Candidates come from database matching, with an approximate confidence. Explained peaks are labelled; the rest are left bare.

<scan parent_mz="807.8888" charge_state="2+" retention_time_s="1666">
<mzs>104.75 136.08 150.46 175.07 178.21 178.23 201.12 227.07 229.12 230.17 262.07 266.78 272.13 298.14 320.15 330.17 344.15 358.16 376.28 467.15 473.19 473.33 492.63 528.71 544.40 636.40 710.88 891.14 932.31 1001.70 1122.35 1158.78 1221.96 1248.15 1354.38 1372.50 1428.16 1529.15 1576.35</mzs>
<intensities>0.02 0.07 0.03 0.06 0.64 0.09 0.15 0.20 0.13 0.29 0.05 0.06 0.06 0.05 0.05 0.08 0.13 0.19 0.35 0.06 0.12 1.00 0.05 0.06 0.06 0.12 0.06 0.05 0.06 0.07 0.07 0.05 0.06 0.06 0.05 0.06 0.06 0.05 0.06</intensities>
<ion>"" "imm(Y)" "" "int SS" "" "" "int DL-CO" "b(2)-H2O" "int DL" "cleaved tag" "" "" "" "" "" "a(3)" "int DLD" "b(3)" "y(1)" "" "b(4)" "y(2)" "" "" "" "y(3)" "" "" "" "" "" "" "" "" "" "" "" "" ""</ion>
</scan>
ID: [Acetyl]-SDLDSSSSSAYPK[TMT6plex] (0.90)
Molecular formula: C65[13C]4H108N15[15N]O28
Theoretical neutral mass: 1613.7624 Da
Error: +0.4 ppm
Matched intensity: 58%
Protein match: ATP-dependent 6-phosphofructokinase, platelet type (Pfkp, Q9WUA3)
Position in protein: 2-14
Species: Mus musculus

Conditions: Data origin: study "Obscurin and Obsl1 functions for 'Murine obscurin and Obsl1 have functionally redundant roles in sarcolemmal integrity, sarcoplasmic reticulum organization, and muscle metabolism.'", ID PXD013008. The specimen is from Mus musculus. Sample conditions: run type: fraction series; material: tibialis anterior muscle. Digestion was done with trypsin. How were the spectra acquired? On LTQ Orbitrap Elite, using HCD.